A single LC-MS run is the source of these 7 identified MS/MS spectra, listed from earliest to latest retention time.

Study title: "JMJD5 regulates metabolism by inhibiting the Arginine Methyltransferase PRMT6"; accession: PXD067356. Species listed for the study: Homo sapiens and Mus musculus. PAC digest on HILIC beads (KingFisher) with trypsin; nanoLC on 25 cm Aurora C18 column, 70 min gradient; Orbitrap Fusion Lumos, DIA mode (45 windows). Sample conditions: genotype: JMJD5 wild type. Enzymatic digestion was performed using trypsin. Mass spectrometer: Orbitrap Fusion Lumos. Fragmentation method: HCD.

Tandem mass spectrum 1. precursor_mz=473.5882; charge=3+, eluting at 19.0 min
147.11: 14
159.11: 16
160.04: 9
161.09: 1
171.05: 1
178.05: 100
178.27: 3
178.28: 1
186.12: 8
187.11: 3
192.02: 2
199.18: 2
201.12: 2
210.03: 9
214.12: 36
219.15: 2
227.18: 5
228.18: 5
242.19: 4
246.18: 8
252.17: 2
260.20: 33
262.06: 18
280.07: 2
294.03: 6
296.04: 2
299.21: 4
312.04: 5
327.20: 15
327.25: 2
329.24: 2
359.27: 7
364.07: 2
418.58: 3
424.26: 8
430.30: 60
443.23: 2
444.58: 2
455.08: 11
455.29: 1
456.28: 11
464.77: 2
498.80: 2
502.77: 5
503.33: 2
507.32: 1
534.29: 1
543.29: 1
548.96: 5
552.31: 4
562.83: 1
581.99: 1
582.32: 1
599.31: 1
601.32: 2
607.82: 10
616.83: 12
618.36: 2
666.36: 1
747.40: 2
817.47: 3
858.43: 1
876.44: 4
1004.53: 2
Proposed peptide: SVEVKEEDSRIK - 99%
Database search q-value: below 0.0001 | Measured neutral mass: 1417.743 Da | Residues the ladder does not order: S9-R10
Fragment assignments: y2 = 260.20 | a2 = 159.11 | y1 = 147.11 | y10^2+ = 616.83 | int. VEVK = 456.28 | y10-H2O^2+ = 607.82 | y8^2+ = 502.77 | y7 = 876.44 | y2-H2O = 242.19 | y9^2+ = 552.31 | b2 = 187.11 | y4 = 503.33 | y6 = 747.40 | y4^2+ = 252.17 | y11^3+ = 444.58 | y8 = 1004.53 | y5 = 618.36 | y11^2+ = 666.36 | y7-H2O = 858.43

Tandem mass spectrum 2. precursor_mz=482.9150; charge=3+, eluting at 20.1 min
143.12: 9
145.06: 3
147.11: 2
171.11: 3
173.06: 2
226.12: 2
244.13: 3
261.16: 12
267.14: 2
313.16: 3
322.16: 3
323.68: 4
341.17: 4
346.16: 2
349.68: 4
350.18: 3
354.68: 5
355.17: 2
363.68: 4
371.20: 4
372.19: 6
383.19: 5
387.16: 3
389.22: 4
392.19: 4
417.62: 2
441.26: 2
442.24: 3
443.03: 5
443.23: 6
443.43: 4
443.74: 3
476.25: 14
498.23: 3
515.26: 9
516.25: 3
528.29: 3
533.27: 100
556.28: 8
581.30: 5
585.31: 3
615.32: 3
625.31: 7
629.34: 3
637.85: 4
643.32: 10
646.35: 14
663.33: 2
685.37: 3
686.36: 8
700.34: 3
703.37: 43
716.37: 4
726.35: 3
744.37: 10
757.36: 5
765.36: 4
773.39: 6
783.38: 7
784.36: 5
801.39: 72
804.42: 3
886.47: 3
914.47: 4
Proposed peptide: DGLRNSTGLGSQNK - 99%
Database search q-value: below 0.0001 | Measured neutral mass: 1445.723 Da | Residues the ladder does not order: D1-G2
Fragment assignments: y5 = 533.27 | b8 = 801.39 | y7 = 703.37 | y6 = 646.35 | y4 = 476.25 | y2 = 261.16 | b7 = 744.37 | b6 = 643.32 | int. GL-CO = 143.12 | y5-H2O = 515.26 | b5 = 556.28 | b8-H2O = 783.38 | b6-H2O = 625.31 | a8 = 773.39 | y3-NH3 = 372.19 | b8-NH3 = 784.36 | y11^2+ = 581.30 | b8-H2O^2+ = 392.19 | b7-H2O^2+ = 363.68 | y3 = 389.22 | y6^2+ = 323.68 | b9 = 914.47 | y12^2+ = 637.85 | a7 = 716.37 | y3-H2O = 371.20 | y5-NH3 = 516.25 | y8 = 804.42 | a6 = 615.32 | int. GL = 171.11 | b6-H2O^2+ = 313.16 | b4 = 442.24 | a2 = 145.06 | a5 = 528.29 | b6^2+ = 322.16 | b7-H2O = 726.35 | y7-H2O = 685.37 | a9 = 886.47 | int. GSQN = 387.16 | y2-NH3 = 244.13 | y1 = 147.11 | b2 = 173.06 | y5^2+ = 267.14 | int. GLRN = 441.26

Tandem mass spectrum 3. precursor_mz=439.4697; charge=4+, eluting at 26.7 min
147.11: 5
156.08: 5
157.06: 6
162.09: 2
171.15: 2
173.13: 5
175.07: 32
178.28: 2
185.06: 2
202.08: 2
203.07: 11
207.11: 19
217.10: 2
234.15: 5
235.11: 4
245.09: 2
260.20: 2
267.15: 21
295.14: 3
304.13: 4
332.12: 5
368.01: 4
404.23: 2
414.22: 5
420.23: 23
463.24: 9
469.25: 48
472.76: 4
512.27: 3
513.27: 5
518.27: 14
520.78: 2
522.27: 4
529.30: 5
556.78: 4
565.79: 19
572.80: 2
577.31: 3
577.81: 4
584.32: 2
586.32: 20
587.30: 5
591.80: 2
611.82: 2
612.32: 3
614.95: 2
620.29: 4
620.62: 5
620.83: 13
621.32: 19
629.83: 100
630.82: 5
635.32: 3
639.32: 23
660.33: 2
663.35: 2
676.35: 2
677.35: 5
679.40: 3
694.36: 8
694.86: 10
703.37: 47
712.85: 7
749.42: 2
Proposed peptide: DSFFSNISRSRSHSK - 99%
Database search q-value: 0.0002 | Measured neutral mass: 1753.850 Da | Residues the ladder does not order: D1-S2, S8-H13
Fragment assignments: y11^2+ = 629.83 | y12^3+ = 469.25 | y12^2+ = 703.37 | a2 = 175.07 | y11^3+ = 420.23 | int. FF-CO = 267.15 | y10^2+ = 586.32 | y11-NH3^2+ = 621.32 | int. SF-CO = 207.11 | y13^3+ = 518.27 | y11-H2O^2+ = 620.83 | b2 = 203.07 | y12-NH3^2+ = 694.86 | y12-H2O^2+ = 694.36 | b3-H2O = 332.12 | y1 = 147.11 | y2 = 234.15 | y9^2+ = 529.30 | y10-NH3^2+ = 577.81 | y8^2+ = 472.76 | int. SF = 235.11 | y10-H2O^2+ = 577.31 | int. FF = 295.14 | int. SF-H2O = 217.10 | int. SN = 202.08 | b2-H2O = 185.06 | y9-NH3^2+ = 520.78

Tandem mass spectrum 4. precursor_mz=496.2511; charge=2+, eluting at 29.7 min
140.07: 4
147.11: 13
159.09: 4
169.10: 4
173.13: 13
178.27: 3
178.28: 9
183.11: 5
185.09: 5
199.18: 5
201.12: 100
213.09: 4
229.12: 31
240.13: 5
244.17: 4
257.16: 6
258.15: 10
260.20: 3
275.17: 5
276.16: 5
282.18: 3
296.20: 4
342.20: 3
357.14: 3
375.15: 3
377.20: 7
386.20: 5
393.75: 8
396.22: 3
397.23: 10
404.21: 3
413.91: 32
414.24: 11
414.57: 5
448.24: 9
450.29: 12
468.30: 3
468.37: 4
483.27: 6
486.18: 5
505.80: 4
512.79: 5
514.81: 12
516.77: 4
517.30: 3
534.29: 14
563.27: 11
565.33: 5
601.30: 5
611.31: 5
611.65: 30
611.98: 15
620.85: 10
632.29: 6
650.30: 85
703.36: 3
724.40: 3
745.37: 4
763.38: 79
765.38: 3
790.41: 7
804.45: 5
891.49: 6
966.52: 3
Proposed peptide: DLISDATEK - 99%
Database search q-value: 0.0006 | Measured neutral mass: 990.488 Da | Residues the ladder does not order: D1-L2
Fragment assignments: a2 = 201.12 | y6 = 650.30 | y7 = 763.38 | b2 = 229.12 | y1 = 147.11 | y5 = 563.27 | y2-H2O = 258.15 | y4 = 448.24 | y3 = 377.20 | y6-H2O = 632.29 | y2 = 276.16 | y7-H2O = 745.37 | int. SDAT = 375.15 | b3 = 342.20

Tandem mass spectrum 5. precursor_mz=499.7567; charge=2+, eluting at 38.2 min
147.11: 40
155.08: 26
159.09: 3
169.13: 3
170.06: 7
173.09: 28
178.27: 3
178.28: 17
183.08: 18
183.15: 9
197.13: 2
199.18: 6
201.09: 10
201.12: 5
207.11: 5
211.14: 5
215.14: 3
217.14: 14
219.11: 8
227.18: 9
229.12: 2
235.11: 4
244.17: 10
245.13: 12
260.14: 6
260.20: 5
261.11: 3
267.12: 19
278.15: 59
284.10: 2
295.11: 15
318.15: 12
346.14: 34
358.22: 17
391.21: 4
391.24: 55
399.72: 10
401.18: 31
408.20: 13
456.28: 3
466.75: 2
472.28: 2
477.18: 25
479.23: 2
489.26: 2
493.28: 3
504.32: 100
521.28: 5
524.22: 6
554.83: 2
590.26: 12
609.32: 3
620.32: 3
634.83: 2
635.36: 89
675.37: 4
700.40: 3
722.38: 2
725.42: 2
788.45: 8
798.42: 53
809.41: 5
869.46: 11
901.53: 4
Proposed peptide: EAYMLLMK - 99%
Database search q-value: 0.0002 | Measured neutral mass: 997.499 Da | Residues the ladder does not order: none
Fragment assignments: y4 = 504.32 | y5 = 635.36 | y2 = 278.15 | y3 = 391.24 | y6 = 798.42 | y1 = 147.11 | b3-H2O = 346.14 | a2 = 173.09 | b4-H2O = 477.18 | int. YM-CO = 267.12 | b2-H2O = 183.08 | int. MLL = 358.22 | int. YM = 295.11 | int. ML-CO = 217.14 | int. YML = 408.20 | int. ML = 245.13 | b5-H2O = 590.26 | y7 = 869.46 | b2 = 201.09 | y6^2+ = 399.72 | int. LL = 227.18 | y2-H2O = 260.14 | int. LL-CO = 199.18 | int. AY-CO = 207.11 | int. YMLL = 521.28 | int. AY = 235.11 | y6-NH3^2+ = 391.21 | int. AYML = 479.23 | int. MLLM = 489.26

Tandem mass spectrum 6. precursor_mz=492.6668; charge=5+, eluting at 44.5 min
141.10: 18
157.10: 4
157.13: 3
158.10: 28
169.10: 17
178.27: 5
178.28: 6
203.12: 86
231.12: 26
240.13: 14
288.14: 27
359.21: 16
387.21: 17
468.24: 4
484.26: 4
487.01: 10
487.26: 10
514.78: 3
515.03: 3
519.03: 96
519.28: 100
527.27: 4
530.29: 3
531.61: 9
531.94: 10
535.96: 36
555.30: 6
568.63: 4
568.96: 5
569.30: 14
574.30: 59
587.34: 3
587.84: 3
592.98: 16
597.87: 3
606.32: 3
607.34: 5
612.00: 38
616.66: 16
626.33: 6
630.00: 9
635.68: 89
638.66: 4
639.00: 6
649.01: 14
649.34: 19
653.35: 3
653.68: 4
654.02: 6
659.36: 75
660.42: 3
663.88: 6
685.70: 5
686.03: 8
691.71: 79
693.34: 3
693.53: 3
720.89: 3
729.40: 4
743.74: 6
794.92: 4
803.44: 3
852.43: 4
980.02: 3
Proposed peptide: MVGVPAALDMMLTGRSIRADRAK - 90%
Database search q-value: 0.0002 | Measured neutral mass: 2458.298 Da | Residues the ladder does not order: M1-V2, M10-K23
Fragment assignments: y17^3+ = 635.68 | a2 = 203.12 | y19^3+ = 691.71 | y18^3+ = 659.36 | y15^3+ = 574.30 | y16^3+ = 612.00 | y14^3+ = 535.96 | b3 = 288.14 | b2 = 231.12 | int. PA-CO = 141.10 | b4 = 387.21 | int. PA = 169.10 | a4 = 359.21 | int. PAA = 240.13 | b6 = 555.30 | b7 = 626.33 | y21^3+ = 743.74 | y12-NH3^2+ = 663.88 | y11-NH3^2+ = 607.34 | int. VG = 157.10 | y13-NH3^2+ = 729.40 | y15-NH3^2+ = 852.43 | b5 = 484.26 | int. PAALD = 468.24 | y14-NH3^2+ = 794.92 | y14^2+ = 803.44 | y18-NH3^2+ = 980.02

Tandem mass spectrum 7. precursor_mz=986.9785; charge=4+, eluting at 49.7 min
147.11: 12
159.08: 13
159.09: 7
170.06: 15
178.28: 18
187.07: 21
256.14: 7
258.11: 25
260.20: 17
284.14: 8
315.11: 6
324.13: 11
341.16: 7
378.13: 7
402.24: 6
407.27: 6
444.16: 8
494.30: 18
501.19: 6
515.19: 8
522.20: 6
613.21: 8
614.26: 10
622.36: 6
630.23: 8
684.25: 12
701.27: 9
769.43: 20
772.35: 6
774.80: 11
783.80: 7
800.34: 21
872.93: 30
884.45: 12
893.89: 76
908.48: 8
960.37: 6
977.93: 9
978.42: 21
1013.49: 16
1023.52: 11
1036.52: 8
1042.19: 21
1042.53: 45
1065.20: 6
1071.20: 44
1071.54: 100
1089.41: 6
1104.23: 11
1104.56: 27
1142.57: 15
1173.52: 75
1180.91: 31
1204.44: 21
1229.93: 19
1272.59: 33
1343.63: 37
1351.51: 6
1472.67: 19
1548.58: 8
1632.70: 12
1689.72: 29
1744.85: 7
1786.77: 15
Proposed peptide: DAAFDDVSGTDEGRPDLLVNLPGELESTREAAAMGPTK - 90%
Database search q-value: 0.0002 | Measured neutral mass: 3943.885 Da | Residues the ladder does not order: D1-A2, G9-L21, P22-M34, G35-T37
Fragment assignments: y31^3+ M+1 = 1071.54 | y30^3+ M+1 = 1042.53 | y31^3+ = 1071.20 | y34^3+ = 1180.91 | y17^2+ = 872.93 | y32^3+ M+1 = 1104.56 | b3 = 258.11 | b2 = 187.07 | y30^3+ = 1042.19 | y35^3+ = 1229.93 | y33^3+ = 1142.57 | a2 = 159.08 | y1 = 147.11 | y32^3+ = 1104.23 | int. FDD = 378.13 | y17 = 1744.85 | y4 = 402.24